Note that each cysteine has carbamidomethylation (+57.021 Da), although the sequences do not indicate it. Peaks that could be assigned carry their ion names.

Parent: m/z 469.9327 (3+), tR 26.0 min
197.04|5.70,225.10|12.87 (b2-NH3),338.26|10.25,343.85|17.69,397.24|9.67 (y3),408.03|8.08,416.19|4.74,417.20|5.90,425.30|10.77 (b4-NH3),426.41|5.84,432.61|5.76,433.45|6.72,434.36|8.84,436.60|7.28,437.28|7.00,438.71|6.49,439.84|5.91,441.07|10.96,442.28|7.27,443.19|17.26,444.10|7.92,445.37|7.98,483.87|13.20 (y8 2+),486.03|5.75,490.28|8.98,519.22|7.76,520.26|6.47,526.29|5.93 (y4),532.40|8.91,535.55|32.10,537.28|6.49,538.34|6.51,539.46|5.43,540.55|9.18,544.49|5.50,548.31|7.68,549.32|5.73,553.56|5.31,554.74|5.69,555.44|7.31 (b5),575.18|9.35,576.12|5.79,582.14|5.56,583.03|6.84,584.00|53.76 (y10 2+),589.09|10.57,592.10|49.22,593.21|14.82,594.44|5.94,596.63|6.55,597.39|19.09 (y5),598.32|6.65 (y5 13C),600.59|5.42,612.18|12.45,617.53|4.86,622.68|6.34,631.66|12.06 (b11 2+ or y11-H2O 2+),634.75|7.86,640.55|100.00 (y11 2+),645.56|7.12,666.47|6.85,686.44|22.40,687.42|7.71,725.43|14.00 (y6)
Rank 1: KLAELQKAEYSK (99%)
Theoretical neutral mass: 1406.7769 Da; Precursor mass error: -0.5 ppm; Intensity explained: 36%; Bond coverage: 8 of 11; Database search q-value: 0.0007; Precursor neutral mass: 1406.776 Da

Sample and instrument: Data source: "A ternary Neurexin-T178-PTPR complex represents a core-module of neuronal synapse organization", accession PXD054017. Organisms in this study: Mus musculus and Rattus norvegicus. Sample conditions: material: brain membrane fraction; treatment: affinity purification with anti-RTN4R; method: Orbitrap Elite, CID top10. Cleavage enzyme: trypsin. Expect fragment mass errors of up to 0.5 m/z.